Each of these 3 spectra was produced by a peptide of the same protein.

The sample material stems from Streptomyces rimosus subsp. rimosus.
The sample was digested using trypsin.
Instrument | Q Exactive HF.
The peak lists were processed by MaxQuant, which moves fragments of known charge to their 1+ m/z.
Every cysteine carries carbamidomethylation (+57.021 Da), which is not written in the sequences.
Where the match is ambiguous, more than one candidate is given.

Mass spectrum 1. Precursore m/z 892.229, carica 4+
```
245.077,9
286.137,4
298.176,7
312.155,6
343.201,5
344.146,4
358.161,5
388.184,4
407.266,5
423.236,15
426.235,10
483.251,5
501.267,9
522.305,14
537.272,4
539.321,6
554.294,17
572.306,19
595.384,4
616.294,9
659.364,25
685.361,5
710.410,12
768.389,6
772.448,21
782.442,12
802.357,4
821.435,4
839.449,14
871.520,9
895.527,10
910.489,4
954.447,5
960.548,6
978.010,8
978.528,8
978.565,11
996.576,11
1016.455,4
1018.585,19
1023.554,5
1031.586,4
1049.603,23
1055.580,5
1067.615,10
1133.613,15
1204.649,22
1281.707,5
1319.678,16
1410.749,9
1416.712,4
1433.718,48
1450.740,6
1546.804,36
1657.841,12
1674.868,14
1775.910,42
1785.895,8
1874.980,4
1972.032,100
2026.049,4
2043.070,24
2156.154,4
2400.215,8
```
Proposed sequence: TGTQLAPLLTAVDELAPVTQLNDADFVLHVFTR
Confidence in the match: very strong, 99%
Lower-ranked matches: none found
Identified fragments:
```
245.077,9 [DE internal]
286.137,4 [?]
298.176,7 [PVT internal]
312.155,6 [?]
343.201,5 [TQL internal]
344.146,4 [VDE internal]
358.161,5 [DEL internal]
388.184,4 [b4]
407.266,5 [?]
423.236,15 [y3]
426.235,10 [PVTQ internal]
483.251,5 [?]
501.267,9 [b5]
522.305,14 [y4]
537.272,4 [?]
539.321,6 [PVTQL internal]
554.294,17 [b6-H2O]
572.306,19 [b6]
595.384,4 [PLLTAV internal]
616.294,9 [?]
659.364,25 [y5]
685.361,5 [?]
710.410,12 [?]
768.389,6 [?]
772.448,21 [y6]
782.442,12 [b8]
802.357,4 [?]
821.435,4 [?]
839.449,14 [?]
871.520,9 [y7]
895.527,10 [b9]
910.489,4 [?]
954.447,5 [?]
960.548,6 [?]
978.010,8 [y17-NH3^2+]
978.528,8 [?]
978.565,11 [b10-H2O]
996.576,11 [b10]
1016.455,4 [?]
1018.585,19 [y8]
1023.554,5 [?]
1031.586,4 [?]
1049.603,23 [b11-H2O]
1055.580,5 [?]
1067.615,10 [b11]
1133.613,15 [y9]
1204.649,22 [y10]
1281.707,5 [b13]
1319.678,16 [y11]
1410.749,9 [b14]
1416.712,4 [?]
1433.718,48 [y12]
1450.740,6 [?]
1546.804,36 [y13]
1657.841,12 [y14-NH3]
1674.868,14 [y14]
1775.910,42 [y15]
1785.895,8 [?]
1874.980,4 [y16]
1972.032,100 [y17]
2026.049,4 [y18-NH3]
2043.070,24 [y18]
2156.154,4 [y19]
2400.215,8 [y21]
```

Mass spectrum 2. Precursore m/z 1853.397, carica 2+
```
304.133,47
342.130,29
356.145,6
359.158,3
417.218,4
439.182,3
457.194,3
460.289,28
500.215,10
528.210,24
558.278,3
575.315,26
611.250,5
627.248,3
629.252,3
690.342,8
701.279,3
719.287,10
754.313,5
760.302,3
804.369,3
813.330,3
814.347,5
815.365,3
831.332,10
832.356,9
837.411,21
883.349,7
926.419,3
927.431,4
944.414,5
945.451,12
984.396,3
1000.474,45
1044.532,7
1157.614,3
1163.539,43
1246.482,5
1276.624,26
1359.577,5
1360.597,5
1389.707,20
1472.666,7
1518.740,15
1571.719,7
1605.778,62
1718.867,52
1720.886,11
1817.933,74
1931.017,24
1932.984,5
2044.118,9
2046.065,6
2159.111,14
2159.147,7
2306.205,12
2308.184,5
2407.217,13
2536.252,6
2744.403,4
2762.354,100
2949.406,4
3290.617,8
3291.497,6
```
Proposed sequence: TMAIPDEWPEETFDLIVLSELLYYFDDATLR
Confidence in the match: very strong, 99%
Lower-ranked matches: none found
Identified fragments:
```
304.133,47 [b3]
342.130,29 [PDE internal]
356.145,6 [PEE internal]
359.158,3 [?]
417.218,4 [b4]
439.182,3 [?]
457.194,3 [PEET internal]
460.289,28 [y4]
500.215,10 [?]
528.210,24 [PDEW internal]
558.278,3 [?]
575.315,26 [y5]
611.250,5 [?]
627.248,3 [?]
629.252,3 [?]
690.342,8 [y6]
701.279,3 [?]
719.287,10 [PEETFD internal]
754.313,5 [?]
760.302,3 [?]
804.369,3 [?]
813.330,3 [?]
814.347,5 [?]
815.365,3 [?]
831.332,10 [?]
832.356,9 [?]
837.411,21 [y7]
883.349,7 [?]
926.419,3 [b8-H2O]
927.431,4 [?]
944.414,5 [b8]
945.451,12 [?]
984.396,3 [?]
1000.474,45 [y8]
1044.532,7 [?]
1157.614,3 [?]
1163.539,43 [y9]
1246.482,5 [?]
1276.624,26 [y10]
1359.577,5 [?]
1360.597,5 [?]
1389.707,20 [y11]
1472.666,7 [?]
1518.740,15 [y12]
1571.719,7 [?]
1605.778,62 [y13]
1718.867,52 [y14]
1720.886,11 [?]
1817.933,74 [y15]
1931.017,24 [y16]
1932.984,5 [?]
2044.118,9 [y17]
2046.065,6 [?]
2159.111,14 [y18]
2159.147,7 [?]
2306.205,12 [y19]
2308.184,5 [?]
2407.217,13 [?]
2536.252,6 [?]
2744.403,4 [?]
2762.354,100 [?]
2949.406,4 [?]
3290.617,8 [?]
3291.497,6 [?]
```

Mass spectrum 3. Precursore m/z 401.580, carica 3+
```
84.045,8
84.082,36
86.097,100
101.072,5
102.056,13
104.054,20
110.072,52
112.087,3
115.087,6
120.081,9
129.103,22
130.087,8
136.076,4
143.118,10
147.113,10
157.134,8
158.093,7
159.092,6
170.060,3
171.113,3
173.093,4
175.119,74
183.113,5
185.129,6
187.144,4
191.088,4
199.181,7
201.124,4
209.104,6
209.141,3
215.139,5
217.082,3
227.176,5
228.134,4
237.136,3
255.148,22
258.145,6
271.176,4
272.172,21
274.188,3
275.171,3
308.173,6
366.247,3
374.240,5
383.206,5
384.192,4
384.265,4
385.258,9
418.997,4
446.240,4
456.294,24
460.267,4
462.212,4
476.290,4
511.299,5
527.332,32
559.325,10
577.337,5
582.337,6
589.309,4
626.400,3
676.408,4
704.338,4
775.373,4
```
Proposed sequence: KYALTVAALPR
Confidence in the match: very strong, 99%
Lower-ranked matches: none found
Identified fragments:
```
84.045,8 [?]
84.082,36 [K-NH3 immonium]
86.097,100 [L/I immonium]
101.072,5 [?]
102.056,13 [?]
104.054,20 [?]
110.072,52 [?]
112.087,3 [R-NH3 immonium]
115.087,6 [?]
120.081,9 [?]
129.103,22 [?]
130.087,8 [?]
136.076,4 [Y immonium]
143.118,10 [VA-CO internal]
147.113,10 [?]
157.134,8 [AL-CO internal]
158.093,7 [y1-NH3]
159.092,6 [?]
170.060,3 [?]
171.113,3 [VA internal]
173.093,4 [?]
175.119,74 [y1]
183.113,5 [TV-H2O internal]
185.129,6 [AL internal]
187.144,4 [LT-CO internal]
191.088,4 [?]
199.181,7 [?]
201.124,4 [TV internal]
209.104,6 [?]
209.141,3 [?]
215.139,5 [LT internal]
217.082,3 [?]
227.176,5 [?]
228.134,4 [?]
237.136,3 [?]
255.148,22 [y2-NH3]
258.145,6 [?]
271.176,4 [?]
272.172,21 [y2]
274.188,3 [?]
275.171,3 [?]
308.173,6 [?]
366.247,3 [?]
374.240,5 [?]
383.206,5 [?]
384.192,4 [?]
384.265,4 [?]
385.258,9 [y3]
418.997,4 [?]
446.240,4 [?]
456.294,24 [y4]
460.267,4 [?]
462.212,4 [?]
476.290,4 [b4]
511.299,5 [?]
527.332,32 [y5]
559.325,10 [b5-H2O]
577.337,5 [b5]
582.337,6 [?]
589.309,4 [?]
626.400,3 [y6]
676.408,4 [b6]
704.338,4 [?]
775.373,4 [?]
```

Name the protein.
Trans-aconitate 2-methyltransferase (tam1, A0ABY3YT96).

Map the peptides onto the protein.
KYALTVAALPR (43-53), TMAIPDEWPEETFDLIVLSELLYYFDDATLR (107-137), TGTQLAPLLTAVDELAPVTQLNDADFVLHVFTR (168-200).

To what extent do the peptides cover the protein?
The covered part amounts to 75 of 218 residues (34%).